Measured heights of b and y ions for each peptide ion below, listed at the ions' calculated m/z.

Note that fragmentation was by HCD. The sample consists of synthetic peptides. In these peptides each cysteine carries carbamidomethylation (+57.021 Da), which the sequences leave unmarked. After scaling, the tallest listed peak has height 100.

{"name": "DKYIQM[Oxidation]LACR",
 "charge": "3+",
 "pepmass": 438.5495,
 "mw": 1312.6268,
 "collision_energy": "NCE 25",
 "ms2": [[406.187, 100, "y3"], [519.271, 70, "y4"], [520.277, 35, "b4"], [335.150, 29, "y2"], [648.335, 26, "b5"], [407.193, 25, "b3"], [398.189, 23, "b6²⁺"], [666.306, 22, "y5"], [324.671, 21, "b5²⁺"], [175.119, 19, "y1"], [795.371, 14, "b6"], [244.129, 8, "b2"], [397.686, 7, "y6²⁺"], [794.365, 4, "y6"], [203.597, 4, "y3²⁺"], [333.657, 4, "y5²⁺"], [599.807, 3, "y9²⁺"], [260.139, 3, "y4²⁺"]]}

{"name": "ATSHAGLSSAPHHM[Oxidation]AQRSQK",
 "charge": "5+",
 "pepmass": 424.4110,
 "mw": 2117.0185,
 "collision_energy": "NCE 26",
 "ms2": [[618.307, 100, "y10²⁺"], [494.241, 62, "y13³⁺"], [740.857, 55, "y13²⁺"], [412.540, 50, "y10³⁺"], [697.341, 36, "y12²⁺"], [465.230, 33, "y12³⁺"], [501.251, 32, "y8²⁺"], [569.780, 29, "y9²⁺"], [574.622, 21, "y16³⁺"], [173.092, 19, "b2"], [436.219, 17, "y11³⁺"]]}

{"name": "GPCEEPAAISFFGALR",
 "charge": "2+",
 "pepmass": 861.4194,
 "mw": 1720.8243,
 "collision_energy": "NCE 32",
 "ms2": [[1149.641, 100, "y11"], [315.112, 21, "b3"], [797.430, 17, "y7"], [1278.684, 15, "y12"], [573.197, 11, "b5"], [444.155, 10, "b4"], [910.515, 10, "y8"], [981.552, 9, "y9"], [155.081, 9, "b2"], [1407.727, 8, "y13"], [1052.589, 6, "y10"], [175.119, 5, "y1"], [1567.757, 4, "y14"], [416.262, 4, "y4"], [710.398, 4, "y6"], [563.330, 4, "y5"], [812.324, 2, "b8"], [288.203, 1, "y2"], [925.408, 1, "b9"], [575.324, 1, "y11²⁺"], [741.287, 1, "b7"], [359.240, 1, "y3"], [670.250, 1, "b6"], [832.909, 1, "y15²⁺"], [1012.440, 1, "b10"]]}

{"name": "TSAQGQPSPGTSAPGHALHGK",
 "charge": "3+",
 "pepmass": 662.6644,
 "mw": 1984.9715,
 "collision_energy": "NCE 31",
 "ms2": [[615.323, 100, "y13²⁺"], [707.365, 95, "y15²⁺"], [816.448, 64, "y8"], [1229.639, 18, "y13"], [388.183, 15, "b4"], [189.087, 14, "b2"], [887.485, 14, "y9"], [658.839, 12, "y14²⁺"], [974.517, 11, "y10"], [341.193, 10, "y3"], [799.905, 10, "y17²⁺"], [408.727, 10, "y8²⁺"], [147.113, 9, "y1"], [573.263, 8, "b6"], [204.134, 8, "y2"], [1413.723, 6, "y15"], [1012.469, 6, "b11"], [260.124, 5, "b3"], [525.314, 5, "y5"], [1316.671, 4, "y14"]]}